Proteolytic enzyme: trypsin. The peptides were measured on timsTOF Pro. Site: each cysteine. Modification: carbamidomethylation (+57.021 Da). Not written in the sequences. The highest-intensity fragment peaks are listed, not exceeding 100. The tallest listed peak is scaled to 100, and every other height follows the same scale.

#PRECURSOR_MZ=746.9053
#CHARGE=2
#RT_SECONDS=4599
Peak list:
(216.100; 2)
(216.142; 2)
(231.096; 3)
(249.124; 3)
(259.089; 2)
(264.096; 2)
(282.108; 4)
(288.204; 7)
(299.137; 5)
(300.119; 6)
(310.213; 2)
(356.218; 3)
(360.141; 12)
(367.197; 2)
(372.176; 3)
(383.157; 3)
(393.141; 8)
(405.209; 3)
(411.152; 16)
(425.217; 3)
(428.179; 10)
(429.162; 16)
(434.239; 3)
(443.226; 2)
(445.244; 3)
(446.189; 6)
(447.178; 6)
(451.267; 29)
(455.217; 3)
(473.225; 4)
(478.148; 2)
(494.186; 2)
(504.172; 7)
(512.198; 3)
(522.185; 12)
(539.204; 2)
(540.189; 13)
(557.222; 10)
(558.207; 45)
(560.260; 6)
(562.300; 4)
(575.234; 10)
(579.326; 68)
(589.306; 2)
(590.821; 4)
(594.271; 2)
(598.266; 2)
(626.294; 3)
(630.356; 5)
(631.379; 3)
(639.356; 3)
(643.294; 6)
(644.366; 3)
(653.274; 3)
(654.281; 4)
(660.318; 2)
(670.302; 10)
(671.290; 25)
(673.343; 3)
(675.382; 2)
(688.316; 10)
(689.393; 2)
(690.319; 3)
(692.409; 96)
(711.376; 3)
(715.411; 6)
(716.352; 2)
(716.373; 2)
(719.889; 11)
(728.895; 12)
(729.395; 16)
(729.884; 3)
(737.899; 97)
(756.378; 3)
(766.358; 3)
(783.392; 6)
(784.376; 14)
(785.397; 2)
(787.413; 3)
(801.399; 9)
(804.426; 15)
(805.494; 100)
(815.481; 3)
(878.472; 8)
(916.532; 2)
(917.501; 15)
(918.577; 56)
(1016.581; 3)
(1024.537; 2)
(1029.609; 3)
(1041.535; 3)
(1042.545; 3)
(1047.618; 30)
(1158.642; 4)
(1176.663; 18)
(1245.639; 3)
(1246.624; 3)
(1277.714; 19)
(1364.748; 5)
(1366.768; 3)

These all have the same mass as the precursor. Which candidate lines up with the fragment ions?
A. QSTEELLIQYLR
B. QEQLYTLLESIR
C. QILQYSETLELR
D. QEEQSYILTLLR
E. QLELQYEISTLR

Answer: A
b and y ions matched in the spectrum: 17 for A, 2 for B, 3 for C, 2 for D and 2 for E.

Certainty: confident, 99%
Peak assignments: 288.204 y(2) +LR; 451.267 y(3) +Y; 579.326 y(4) +Q; 692.409 y(5) +I; 805.494 y(6) +L; 918.577 y(7) +L; 1047.618 y(8) +E; 1176.663 y(9) +E; 1277.714 y(10) +T; 639.356 y(10) 2+; 1364.748 y(11) +S; 216.100 b(2) +QS; 446.189 b(4) +TE; 575.234 b(5) +E; 688.316 b(6) +L; 801.399 b(7) +L; 1042.545 b(9) +IQ; 434.239 y(3)-NH3; 562.300 y(4)-NH3; 675.382 y(5)-NH3; 1029.609 y(8)-H2O; 1158.642 y(9)-H2O; 630.356 y(10)-H2O 2+; 299.137 b(3)-H2O; 300.119 b(3)-NH3; 428.179 b(4)-H2O; 429.162 b(4)-NH3; 557.222 b(5)-H2O; 558.207 b(5)-NH3; 670.302 b(6)-H2O; 671.290 b(6)-NH3; 783.392 b(7)-H2O; 784.376 b(7)-NH3; 1024.537 b(9)-H2O; 660.318 a(6); 737.899 parent-H2O 2+; 231.096 int(TE); 356.218 int(ELL); 360.141 int(TEE); 372.176 int(EEL); 473.225 int(TEEL)